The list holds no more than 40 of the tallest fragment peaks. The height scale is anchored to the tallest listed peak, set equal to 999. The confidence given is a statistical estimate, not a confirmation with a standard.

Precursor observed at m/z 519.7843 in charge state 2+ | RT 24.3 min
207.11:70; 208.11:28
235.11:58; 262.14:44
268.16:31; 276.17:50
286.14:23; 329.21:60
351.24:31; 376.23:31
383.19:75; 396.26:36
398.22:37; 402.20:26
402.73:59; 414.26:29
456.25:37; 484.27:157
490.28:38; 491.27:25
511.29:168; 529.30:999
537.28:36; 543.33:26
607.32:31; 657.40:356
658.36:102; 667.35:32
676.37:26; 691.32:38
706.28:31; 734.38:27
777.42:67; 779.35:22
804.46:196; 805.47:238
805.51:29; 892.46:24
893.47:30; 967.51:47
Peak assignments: 262.14 is y_2 | 529.30 is y_5 | 657.40 is y_6 | 804.46 is y_7 | 402.73 is y_7++ | 967.51 is y_8 | 484.27 is y_8++ | 235.11 is b_2 | 607.32 is b_5 | 777.42 is b_7 | 892.46 is b_8 | 208.11 is y_4-NH3++ | 511.29 is y_5-H2O | 207.11 is a_2 | 268.16 is PGI internal | 276.17 is FK internal | 286.14 is GID internal | 383.19 is PGID internal
Candidates: {"AYFKPGIDK": 0.99}
Precursor error: -0.5 ppm | Backbone bonds with an ion: 7 of 8 | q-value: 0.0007 | Measured neutral mass: 1037.554 Da | Residues the ladder does not order: G6-I7

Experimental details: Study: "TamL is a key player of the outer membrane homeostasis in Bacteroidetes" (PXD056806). Origin (species): Flavobacterium johnsoniae. Sample conditions: medium: CYE medium. enzyme=trypsin. Acquisition instrument: timsTOF Pro.